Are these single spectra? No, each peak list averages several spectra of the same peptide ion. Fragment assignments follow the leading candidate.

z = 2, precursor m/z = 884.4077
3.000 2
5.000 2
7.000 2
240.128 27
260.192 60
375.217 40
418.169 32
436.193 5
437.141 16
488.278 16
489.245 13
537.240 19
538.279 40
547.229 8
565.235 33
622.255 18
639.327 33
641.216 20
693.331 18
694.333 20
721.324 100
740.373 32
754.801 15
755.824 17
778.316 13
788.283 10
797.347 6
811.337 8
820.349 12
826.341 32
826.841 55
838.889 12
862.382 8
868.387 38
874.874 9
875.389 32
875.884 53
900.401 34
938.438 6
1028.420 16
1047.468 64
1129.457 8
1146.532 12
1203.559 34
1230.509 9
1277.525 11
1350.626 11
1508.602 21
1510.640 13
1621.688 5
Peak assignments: 240.128: b2-H2O; 260.192: y2; 375.217: y3; 418.169: b3; 437.141: internal-EC[Carbamidomethyl]F; 537.240: a4; 538.279: y4; 547.229: b4-H2O; 565.235: b4; 622.255: b5; 639.327: y5; 693.331: a6; 721.324: b6; 740.373: y6; 754.801: b12^2; 755.824: y12^2; 811.337: b13^2; 820.349: y13^2; 868.387: b7; 875.389: prec-H2O^2; 875.884: prec-NH3^2; 900.401: y7; 1028.420: b8; 1047.468: y8; 1129.457: b9; 1146.532: y9; 1203.559: y10; 1230.509: b10; 1350.626: y11; 1508.602: b12; 1510.640: y12; 1621.688: b13
Peptide: KEC[Carbamidomethyl]FGVFC[Carbamidomethyl]TTYDLK
ID confidence: confident, 99%
Modifications: carbamidomethylation on C3 and carbamidomethylation on C8
Chemical formula: C79H118N18O24S2
Calculated mass: 1766.8008 Da
Protein match: Malate dehydrogenase [NADP], chloroplastic (P15719)
Location: 65-78
Protein's organism: Zea mays

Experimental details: Organism: Zea mays. Fragmentation by CID.